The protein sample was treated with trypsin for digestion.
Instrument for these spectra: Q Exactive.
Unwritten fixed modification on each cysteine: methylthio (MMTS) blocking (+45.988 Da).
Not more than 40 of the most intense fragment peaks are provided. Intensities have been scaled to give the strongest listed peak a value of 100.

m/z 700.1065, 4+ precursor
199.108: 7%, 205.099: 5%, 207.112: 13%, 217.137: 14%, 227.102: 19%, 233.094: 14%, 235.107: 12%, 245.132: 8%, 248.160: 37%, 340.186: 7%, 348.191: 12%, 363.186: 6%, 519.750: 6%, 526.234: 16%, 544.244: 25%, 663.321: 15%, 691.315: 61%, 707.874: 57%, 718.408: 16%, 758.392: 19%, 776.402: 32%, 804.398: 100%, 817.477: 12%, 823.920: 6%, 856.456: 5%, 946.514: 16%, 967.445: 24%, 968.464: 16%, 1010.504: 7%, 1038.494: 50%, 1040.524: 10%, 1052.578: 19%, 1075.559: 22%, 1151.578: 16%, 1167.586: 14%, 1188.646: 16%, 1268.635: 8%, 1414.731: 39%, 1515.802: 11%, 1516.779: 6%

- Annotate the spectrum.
  248.160 is y2+ | 363.186 is y3+ | 718.408 is y6+ | 817.477 is y7+ | 946.514 is y8+ | 1075.559 is y9+ | 1188.646 is y10+ | 1414.731 is y12+ | 707.874 is y12++ | 1515.802 is y13+ | 758.392 is y13++ | 823.920 is y14++ | 544.244 is b5+ | 691.315 is b6+ | 804.398 is b7+ | 967.445 is b8+ | 1038.494 is b9+ | 519.750 is b9++ | 1151.578 is b10+ | 526.234 is b5-H2O+ | 663.321 is a6+ | 776.402 is a7+ | 1010.504 is a9+ | 199.108 is internal TP | 205.099 is internal MT-CO | 207.112 is internal SF-CO | 217.137 is internal LM-CO | 227.102 is internal PE | 233.094 is internal MT | 235.107 is internal SF | 245.132 is internal LM | 340.186 is internal PEL | 348.191 is internal SFL

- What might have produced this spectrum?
  RGDQSFLYALMTPELEEVNLKDTK (very strong)

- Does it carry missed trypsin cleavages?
  Total missed: 2 (after R1 and K21).

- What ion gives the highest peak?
  The peak at m/z 804.398 belongs to b7+, i.e. the first 7 residues (RGDQSFL), charge 1+.

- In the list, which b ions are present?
  b5, b6, b7, b8, b9 and b10.

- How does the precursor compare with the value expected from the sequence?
  Expected m/z 700.1074; deviation -1.3 ppm.